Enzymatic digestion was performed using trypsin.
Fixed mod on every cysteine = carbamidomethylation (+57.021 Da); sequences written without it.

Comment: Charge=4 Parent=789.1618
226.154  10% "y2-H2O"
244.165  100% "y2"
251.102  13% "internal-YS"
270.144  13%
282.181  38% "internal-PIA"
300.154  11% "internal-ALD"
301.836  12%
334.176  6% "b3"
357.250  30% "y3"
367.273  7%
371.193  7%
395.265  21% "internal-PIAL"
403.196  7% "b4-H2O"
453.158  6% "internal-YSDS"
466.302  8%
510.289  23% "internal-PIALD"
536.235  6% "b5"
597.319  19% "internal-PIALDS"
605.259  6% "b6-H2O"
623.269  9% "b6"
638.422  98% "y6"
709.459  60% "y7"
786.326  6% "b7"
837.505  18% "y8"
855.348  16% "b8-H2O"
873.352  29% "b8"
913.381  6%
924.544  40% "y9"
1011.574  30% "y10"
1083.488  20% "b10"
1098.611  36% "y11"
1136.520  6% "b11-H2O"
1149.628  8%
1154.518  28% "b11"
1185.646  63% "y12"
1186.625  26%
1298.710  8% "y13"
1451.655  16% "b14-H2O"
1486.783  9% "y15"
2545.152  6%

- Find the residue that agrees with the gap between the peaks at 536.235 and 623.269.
  Observed difference: 87.034. Matching residue: serine (S). Residue mass: 87.032.

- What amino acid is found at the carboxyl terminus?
  K, lysine.

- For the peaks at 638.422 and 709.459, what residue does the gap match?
  The step is 71.037; alanine (A) has residue mass 71.037 and matches it.

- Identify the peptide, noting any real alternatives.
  {"AVYSDSYSPIALDSVVSTLSSSSQAPLALPK": "very strong, 99%"}

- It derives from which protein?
  Homoserine dehydrogenase (SMACR_06351, A0A8S8ZYU5), residues 49 to 79.

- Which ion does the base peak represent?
  The ion y2 accounts for m/z 244.165: the last 2 residues (PK), charge 1+.

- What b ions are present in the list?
  b3, b5, b6, b7, b8, b10 and b11.

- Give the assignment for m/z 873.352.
  You are looking at b8 at m/z 873.352, which corresponds to the first 8 residues (AVYSDSYS), charge 1+.